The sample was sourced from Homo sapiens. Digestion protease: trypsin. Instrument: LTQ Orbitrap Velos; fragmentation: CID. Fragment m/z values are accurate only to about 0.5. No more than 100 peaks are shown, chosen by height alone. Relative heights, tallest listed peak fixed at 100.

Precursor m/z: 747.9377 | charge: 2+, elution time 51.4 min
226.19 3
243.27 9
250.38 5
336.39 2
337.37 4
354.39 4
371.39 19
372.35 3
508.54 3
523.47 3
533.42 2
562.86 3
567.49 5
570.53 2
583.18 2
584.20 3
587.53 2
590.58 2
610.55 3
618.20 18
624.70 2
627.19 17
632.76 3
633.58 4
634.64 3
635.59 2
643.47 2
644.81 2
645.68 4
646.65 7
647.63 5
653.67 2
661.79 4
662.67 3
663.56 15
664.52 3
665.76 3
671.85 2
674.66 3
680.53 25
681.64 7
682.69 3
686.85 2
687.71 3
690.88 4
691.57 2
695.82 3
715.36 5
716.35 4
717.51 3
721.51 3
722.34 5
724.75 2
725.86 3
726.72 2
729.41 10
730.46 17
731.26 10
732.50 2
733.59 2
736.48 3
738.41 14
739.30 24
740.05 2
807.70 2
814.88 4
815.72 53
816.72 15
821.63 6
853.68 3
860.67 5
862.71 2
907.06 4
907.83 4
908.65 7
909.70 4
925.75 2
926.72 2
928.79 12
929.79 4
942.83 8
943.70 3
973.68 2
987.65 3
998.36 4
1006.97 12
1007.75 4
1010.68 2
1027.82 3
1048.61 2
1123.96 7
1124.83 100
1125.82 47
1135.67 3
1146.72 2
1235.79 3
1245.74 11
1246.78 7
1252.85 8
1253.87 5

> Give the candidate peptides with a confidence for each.
NQQPVLPAGLQVPK[+6.0201]
Match confidence: 0.99

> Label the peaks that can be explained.
y11: 1124.83
y8: 815.72
y11 13C: 1125.82
b6: 680.53
prec-H2O++: 739.30
b3: 371.39
y12++: 627.19
y8 13C: 816.72
b6-NH3: 663.56
y9: 928.79
b12: 1245.74
b2: 243.27
y12: 1252.85
b6 13C: 681.64
b12 13C: 1246.78
y12 13C: 1253.87
y2: 250.38
b5: 567.49
b3-NH3: 354.39
y9 13C: 929.79
y10: 1027.82
b2-NH3: 226.19
b6-NH3 13C: 664.52
b3 13C: 372.35
b11: 1146.72
y5: 590.58